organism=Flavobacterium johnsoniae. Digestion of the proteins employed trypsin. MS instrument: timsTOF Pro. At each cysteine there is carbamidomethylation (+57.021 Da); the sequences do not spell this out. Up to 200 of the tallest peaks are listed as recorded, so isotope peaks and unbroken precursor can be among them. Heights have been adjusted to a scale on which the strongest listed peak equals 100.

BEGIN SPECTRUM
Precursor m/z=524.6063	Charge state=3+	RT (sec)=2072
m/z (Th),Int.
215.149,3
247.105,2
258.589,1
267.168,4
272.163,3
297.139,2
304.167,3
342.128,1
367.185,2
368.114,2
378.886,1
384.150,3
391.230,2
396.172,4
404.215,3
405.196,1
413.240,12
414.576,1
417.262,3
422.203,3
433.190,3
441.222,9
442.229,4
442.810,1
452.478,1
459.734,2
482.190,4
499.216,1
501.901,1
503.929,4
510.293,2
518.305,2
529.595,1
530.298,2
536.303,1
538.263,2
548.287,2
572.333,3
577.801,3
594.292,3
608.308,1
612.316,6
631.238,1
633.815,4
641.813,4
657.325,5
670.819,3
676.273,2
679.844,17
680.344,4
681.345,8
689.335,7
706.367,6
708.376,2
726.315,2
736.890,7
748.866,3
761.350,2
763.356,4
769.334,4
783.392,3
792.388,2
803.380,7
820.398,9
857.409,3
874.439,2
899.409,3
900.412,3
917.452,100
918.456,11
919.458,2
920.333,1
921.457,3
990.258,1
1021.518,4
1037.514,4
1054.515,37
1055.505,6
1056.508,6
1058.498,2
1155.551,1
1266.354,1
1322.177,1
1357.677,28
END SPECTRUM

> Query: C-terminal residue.
Arginine (R)

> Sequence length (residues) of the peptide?
Residue count: 14.

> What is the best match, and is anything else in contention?
TLGFVHPNTGELMR
Confidence: 0.99
Also possible: -

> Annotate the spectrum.
272.16  b3
304.17  internal GFV
499.22  internal PNTGE
518.31  b5
548.29  y4
633.82  b12(2+)
641.81  y11-H2O(2+)
670.82  y12-NH3(2+)
689.34  y6-NH3
706.37  y6
803.38  y7-NH3
820.40  y7
917.45  y8
918.46  y8 13C
919.46  y8 13C2
1054.52  y9
1357.68  y12